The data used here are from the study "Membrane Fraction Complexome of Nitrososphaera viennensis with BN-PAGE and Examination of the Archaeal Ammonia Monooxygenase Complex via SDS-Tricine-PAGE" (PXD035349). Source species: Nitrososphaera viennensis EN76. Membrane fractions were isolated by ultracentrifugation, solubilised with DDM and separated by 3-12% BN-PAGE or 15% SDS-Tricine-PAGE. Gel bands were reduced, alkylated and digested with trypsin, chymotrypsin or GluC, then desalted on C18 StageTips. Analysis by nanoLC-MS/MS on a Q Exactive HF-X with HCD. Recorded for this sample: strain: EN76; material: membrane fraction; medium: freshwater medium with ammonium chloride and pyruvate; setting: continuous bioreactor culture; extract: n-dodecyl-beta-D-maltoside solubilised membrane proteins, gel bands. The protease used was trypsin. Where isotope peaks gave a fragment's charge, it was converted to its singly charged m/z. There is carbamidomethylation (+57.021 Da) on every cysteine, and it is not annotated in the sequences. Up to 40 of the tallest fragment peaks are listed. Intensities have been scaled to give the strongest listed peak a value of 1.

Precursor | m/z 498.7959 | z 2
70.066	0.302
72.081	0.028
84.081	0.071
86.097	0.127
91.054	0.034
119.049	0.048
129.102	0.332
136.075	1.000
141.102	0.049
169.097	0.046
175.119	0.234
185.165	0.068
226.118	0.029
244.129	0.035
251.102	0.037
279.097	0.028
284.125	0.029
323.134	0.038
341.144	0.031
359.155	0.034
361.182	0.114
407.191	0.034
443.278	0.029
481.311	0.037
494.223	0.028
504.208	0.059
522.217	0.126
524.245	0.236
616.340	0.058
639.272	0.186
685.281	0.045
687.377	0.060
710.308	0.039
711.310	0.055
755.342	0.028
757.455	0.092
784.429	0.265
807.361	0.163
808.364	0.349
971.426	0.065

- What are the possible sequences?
  1. LVPAQEIAR (confidence 0.99)

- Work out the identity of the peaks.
  imm. P 70.066; imm. V 72.081; imm. L/I 86.097; y1 175.119; a2 185.165; y5 616.340; y6 687.377; y7 784.429

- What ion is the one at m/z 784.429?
  Peak at m/z 784.429, assigned y7: the last 7 residues (PAQEIAR), charge 1+.

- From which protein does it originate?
  Peptide/opine/nickel ABC uptake transporter, ATP-binding protein (appF, A0A060HRQ3), residues 149 to 157.

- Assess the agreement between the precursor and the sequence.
  With a calculated m/z of 498.7955, the error comes to +0.9 ppm.